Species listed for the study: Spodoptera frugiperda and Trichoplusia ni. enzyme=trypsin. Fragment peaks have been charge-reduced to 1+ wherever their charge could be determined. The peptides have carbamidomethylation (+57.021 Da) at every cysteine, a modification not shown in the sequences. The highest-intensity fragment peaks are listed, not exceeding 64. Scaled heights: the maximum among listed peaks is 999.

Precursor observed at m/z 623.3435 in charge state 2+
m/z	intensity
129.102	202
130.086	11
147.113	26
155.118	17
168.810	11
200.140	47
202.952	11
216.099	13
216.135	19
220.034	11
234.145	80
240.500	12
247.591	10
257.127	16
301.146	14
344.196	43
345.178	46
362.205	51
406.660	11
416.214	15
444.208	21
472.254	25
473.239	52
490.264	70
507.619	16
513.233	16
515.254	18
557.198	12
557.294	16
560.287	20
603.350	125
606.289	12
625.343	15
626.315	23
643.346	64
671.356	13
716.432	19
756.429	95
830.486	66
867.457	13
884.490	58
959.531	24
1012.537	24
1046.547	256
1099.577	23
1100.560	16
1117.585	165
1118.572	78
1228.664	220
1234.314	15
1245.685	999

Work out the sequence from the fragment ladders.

Neutral precursor mass: 1244.672 Da, from m/z 623.3435 at charge 2+.

y ions, from the C-terminus, starting at water plus a proton (19.018):
y1 147.113: +128.095 = K
y2 234.145: +87.032 = S
y3 362.205: +128.060 = Q
y4 490.264: +128.059 = Q
y5 603.350: +113.086 = L/I
y6 716.432: +113.082 = L/I
y7 830.486: +114.054 = N
y8 959.531: +129.045 = E
y9 1046.547: +87.016 = S
y10 1117.585: +71.038 = A
Beyond the last y ion, up to the whole peptide (MH+): 128.09 = K

b ladder, starting at 1.007 for a proton, read from the N-terminus:
b2 200.140: +199.133 = a gap that could be A + K
b4 416.214: +216.074 = a gap that could be D + T, or E + S
b6 643.346: +227.132 = a gap that could be A + R, or L/I + N, or Q + V
b7 756.429: +113.083 = L/I
b8 884.490: +128.061 = Q
b9 1012.537: +128.047 = Q
b10 1099.577: +87.040 = S
From the end of the b ladder to the whole peptide (MH+, less water): 128.09 = K

KASENIIQQSK matches; calculated mass 1244.672 Da. Note that the steps do not separate L from I.

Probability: 99%
Annotated peaks: y1-18 = 129.10 | y1-17 = 130.09 | y1 = 147.11 | b2 = 200.14 | internal QS = 216.10 | y2-18 = 216.14 | y2 = 234.15 | internal QQ = 257.13 | y3-18 = 344.20 | y3-17 = 345.18 | y3 = 362.21 | b4 = 416.21 | internal SENI = 444.21 | y4-18 = 472.25 | y4-17 = 473.24 | y4 = 490.26 | b5-17 = 513.23 | y5 = 603.35 | b6-17 = 626.32 | b6 = 643.35 | y6 = 716.43 | b7 = 756.43 | y7 = 830.49 | b8-17 = 867.46 | b8 = 884.49 | y8 = 959.53 | b9 = 1012.54 | y9 = 1046.55 | b10 = 1099.58 | y10-17 = 1100.56 | y10 = 1117.59 | p = 1245.69